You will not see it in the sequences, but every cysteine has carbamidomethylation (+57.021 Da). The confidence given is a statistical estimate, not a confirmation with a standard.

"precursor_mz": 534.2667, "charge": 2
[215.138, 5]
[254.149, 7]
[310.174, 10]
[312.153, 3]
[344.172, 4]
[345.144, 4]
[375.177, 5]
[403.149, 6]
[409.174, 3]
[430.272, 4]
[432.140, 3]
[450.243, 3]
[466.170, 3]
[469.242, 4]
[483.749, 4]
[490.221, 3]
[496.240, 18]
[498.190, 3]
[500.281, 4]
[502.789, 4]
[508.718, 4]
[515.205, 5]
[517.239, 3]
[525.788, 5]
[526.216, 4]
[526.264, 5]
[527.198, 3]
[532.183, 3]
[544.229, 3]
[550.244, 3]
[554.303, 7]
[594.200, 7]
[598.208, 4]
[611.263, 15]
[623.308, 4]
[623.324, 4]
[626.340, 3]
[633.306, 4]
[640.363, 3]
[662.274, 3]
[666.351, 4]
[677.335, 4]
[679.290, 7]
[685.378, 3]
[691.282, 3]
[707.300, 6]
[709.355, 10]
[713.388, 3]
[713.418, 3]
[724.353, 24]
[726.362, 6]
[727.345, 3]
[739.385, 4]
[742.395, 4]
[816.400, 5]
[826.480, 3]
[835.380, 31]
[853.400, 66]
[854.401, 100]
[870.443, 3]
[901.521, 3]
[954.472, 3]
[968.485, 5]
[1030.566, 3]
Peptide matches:
1) TIEIDDAYK: 99%
Modified residues: none
Formula: C47H74N10O18
Explained intensity: 34%
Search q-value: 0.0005
Measured neutral mass: 1066.519 Da
Residues whose order the peaks leave open: D6-A7, Y8-K9
Peak labels:
215.138  b2
310.174  y2
483.749  y8++
496.240  y4
611.263  y5
724.353  y6
835.380  y7-H2O
853.400  y7

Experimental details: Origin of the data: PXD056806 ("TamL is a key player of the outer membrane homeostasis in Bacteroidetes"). The sample analysed here came from Flavobacterium johnsoniae. Experimental condition: medium: CYE medium. Digest: trypsin. Acquired on timsTOF Pro.